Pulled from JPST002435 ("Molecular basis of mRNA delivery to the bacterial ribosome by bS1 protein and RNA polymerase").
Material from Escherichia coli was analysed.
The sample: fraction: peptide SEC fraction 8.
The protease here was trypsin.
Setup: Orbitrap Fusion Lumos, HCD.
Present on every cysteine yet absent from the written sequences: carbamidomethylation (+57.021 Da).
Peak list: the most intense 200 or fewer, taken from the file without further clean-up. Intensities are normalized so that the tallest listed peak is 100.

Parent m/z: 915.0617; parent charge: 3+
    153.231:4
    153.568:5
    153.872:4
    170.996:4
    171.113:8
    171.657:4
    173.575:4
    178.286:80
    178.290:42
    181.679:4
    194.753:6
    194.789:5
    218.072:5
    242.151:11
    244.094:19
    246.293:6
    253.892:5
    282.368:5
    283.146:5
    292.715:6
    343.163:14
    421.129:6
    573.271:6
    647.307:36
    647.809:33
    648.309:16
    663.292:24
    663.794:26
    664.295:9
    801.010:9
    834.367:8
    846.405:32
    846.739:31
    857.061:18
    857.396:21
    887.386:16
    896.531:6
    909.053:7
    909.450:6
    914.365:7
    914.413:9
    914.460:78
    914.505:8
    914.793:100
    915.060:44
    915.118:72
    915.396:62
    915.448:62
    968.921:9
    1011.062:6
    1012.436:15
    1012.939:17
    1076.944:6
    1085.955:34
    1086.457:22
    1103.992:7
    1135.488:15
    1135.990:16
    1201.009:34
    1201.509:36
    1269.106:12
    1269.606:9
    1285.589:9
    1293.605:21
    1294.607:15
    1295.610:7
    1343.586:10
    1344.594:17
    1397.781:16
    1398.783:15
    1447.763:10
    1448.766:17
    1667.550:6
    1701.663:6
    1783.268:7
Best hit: DGAVMVM(ox)SYGNSEEDSQEHTGSQLR
Probability correct: 0.90
Modified residues: oxidation on M7
Elemental formula: C109H171N33O46S2
Precursor error: +4.9 ppm
Backbone bonds with an ion: 7 of 24
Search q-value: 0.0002
Residues whose order the peaks leave open: D1-A3, G10-R25
Ion assignments:
b3: 244.094
b4: 343.163
b6: 573.271
y16^2: 887.386
p-18^3: 909.053
y8-18: 909.450
p^3: 915.060
p^3 13C: 915.396
y17^2: 968.921
y18^2: 1012.436
y18^2 13C: 1012.939
y19-18^2: 1076.944
y19^2: 1085.955
y19^2 13C: 1086.457
y20^2: 1135.488
y20^2 13C: 1135.990
y21^2: 1201.009
y21^2 13C: 1201.509